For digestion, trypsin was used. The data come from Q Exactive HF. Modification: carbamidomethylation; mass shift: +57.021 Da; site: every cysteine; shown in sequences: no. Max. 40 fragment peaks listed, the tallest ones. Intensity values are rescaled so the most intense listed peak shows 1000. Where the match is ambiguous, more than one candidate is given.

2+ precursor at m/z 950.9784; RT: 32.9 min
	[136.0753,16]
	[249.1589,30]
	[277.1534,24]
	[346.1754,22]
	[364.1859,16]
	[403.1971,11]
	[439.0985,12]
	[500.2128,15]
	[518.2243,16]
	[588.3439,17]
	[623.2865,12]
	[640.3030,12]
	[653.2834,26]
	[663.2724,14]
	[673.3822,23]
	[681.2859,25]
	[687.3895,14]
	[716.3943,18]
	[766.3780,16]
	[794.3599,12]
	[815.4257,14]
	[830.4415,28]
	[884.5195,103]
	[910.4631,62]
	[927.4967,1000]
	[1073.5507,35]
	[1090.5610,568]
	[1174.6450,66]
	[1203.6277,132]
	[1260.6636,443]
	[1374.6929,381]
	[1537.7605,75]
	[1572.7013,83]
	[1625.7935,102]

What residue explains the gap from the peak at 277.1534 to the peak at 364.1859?
Delta = 87.0325; match: serine (S) (residue mass 87.0320).

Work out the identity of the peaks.
588.34 = y5; 716.39 = y6 +Q; 830.44 = y7 +N; 927.50 = y8 +P; 1090.56 = y9 +Y; 1203.63 = y10 +L; 1260.66 = y11 +G; 1374.69 = y12 +N; 1537.76 = y13 +Y; 277.15 = b2 +LY; 364.19 = b3 +S; 910.46 = y8-NH3; 346.18 = b3-H2O; 623.29 = b5-H2O; 681.29 = b6-NH3; 794.36 = b7-NH3; 249.16 = a2; 640.30 = internal PNQSNV; 136.08 = Imm-Y

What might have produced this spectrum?
LYSYNGLYPNQSNVLR
Probability correct: 0.99
Other candidates: none close

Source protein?
Eukaryotic translation initiation factor 3 subunit L (PPAR00522_LOCUS1055, A0A7S0Y9T6, Polytomella parva), residues 194 to 209.